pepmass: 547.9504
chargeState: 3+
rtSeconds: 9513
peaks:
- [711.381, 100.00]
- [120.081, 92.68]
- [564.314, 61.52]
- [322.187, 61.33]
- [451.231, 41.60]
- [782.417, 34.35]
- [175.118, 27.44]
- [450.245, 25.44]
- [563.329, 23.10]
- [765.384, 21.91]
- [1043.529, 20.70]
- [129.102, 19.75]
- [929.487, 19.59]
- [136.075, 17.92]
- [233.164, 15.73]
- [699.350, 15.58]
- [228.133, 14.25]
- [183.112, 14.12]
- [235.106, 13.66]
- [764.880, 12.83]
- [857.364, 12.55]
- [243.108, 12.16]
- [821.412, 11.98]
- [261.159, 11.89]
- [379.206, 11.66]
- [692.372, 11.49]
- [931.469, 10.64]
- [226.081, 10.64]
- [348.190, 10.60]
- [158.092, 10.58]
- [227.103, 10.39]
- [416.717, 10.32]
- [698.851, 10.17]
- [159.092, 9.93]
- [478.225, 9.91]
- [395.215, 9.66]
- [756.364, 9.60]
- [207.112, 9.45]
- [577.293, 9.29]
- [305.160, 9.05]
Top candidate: INQDKNFAFLEFR
Posterior probability: 99%
Chemical formula: C76H112N20O21 | Error: -1.0 ppm | Source protein: Splicing factor U2AF 65 kDa subunit (U2AF2, P26368) | Position in protein: 191-203 | Species: Homo sapiens | Measured neutral mass: 1640.829 Da | Stretches of unproven order: Q3-K5
Annotated peaks: y1+ (175.118), y2+ (322.187), y3+ (451.231), y4+ (564.314), y5+ (711.381), y6+ (782.417), y7+ (929.487), y8+ (1043.529), y12++ (764.880), b2+ (228.133), b8+ (931.469), y1-NH3+ (158.092), y2-NH3+ (305.160), y6-NH3+ (765.384), y11-H2O++ (698.851), y11-NH3++ (699.350), y12-NH3++ (756.364), FL-CO internal (233.164), NQ internal (243.108), FL internal (261.159), immonium F (120.081)

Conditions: The biological material was derived from Homo sapiens. Method development for a DNA pull-down combined with on-bead digestion and dimethyl labeling or label-free LC-MS/MS quantification to identify transcription factors binding specific DNA motifs. Pull-down conditions (digestion, detergent, extract and DNA amounts) are optimised with an SP1 motif, then applied to GATA1, RUNX1 and SP1 motifs in K562 cells, primary foreskin fibroblasts and PBMCs, alongside deep nuclear proteomes of K562 and PBMCs. Recorded for this sample: strain: K562; treatment: none (nuclear proteome); extract: nuclear extract, FASP digest; method: label-free, UPS2 spike-in. MS/MS fragmentation: HCD.